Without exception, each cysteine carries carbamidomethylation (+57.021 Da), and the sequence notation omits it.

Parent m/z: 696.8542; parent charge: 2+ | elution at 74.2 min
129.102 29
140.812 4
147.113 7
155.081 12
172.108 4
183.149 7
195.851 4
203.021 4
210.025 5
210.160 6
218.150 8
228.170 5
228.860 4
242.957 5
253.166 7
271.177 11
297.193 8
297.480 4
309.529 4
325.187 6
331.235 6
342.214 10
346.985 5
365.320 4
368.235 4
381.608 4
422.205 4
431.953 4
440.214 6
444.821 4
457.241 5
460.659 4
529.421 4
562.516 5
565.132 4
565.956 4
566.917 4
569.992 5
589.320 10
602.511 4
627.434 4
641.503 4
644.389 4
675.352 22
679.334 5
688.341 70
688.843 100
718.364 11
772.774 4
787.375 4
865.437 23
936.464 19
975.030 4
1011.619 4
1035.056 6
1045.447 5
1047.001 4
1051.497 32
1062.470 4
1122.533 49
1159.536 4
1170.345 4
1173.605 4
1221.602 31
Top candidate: (carb)-KVADAFEEELAK
Est. probability: 90%
Explained intensity: 71%
Cleavages seen: 10 of 11
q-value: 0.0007
Protein: [Fe] hydrogenase, HymB subunit (hymB, A0A916KM88)
Position in protein: 48-59
Measured neutral mass: 1391.694 Da
Identified fragments: 147.113: y1 | 218.150: y2 | 331.235: y3 | 589.320: y5 | 718.364: y6 | 865.437: y7 | 936.464: y8 | 1051.497: y9 | 1122.533: y10 | 1221.602: y11 | 172.108: b1 | 271.177: b2 | 342.214: b3 | 457.241: b4 | 675.352: b6 | 1062.470: b9 | 129.102: y1-H2O | 253.166: b2-H2O | 325.187: b3-NH3 | 440.214: b4-NH3 | 1045.447: b9-NH3 | 688.341: prec-NH3^2 | 688.843: prec-NH3^2 iso1

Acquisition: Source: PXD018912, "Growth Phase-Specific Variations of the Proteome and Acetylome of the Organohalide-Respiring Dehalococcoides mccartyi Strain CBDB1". The sample was prepared from Dehalococcoides mccartyi CBDB1. The study examines how the proteome and the lysine acetylome of the organohalide-respiring bacterium Dehalococcoides mccartyi strain CBDB1 change across growth phases when it grows on 1,2,3-trichlorobenzene. Triplicate cultures were harvested in exponential and stationary phase. A second experiment also covered the inoculum and a control culture without electron acceptor, alongside transcript quantification of reductive dehalogenase genes. Urea lysis with freeze/thaw and sonication, DTT/IAA, trypsin digestion, C18 desalting; acetyl-lysine peptides enriched with PTMScan antibody beads; nanoLC C18 100 min gradient, Orbitrap Fusion or Q Exactive HF, HCD data-dependent acquisition. Conditions of this sample: strain: CBDB1; material: cells; medium: carbonate-buffered synthetic medium with acetate, hydrogen and 1,2,3-trichlorobenzene. Peptides were produced with trypsin as the protease.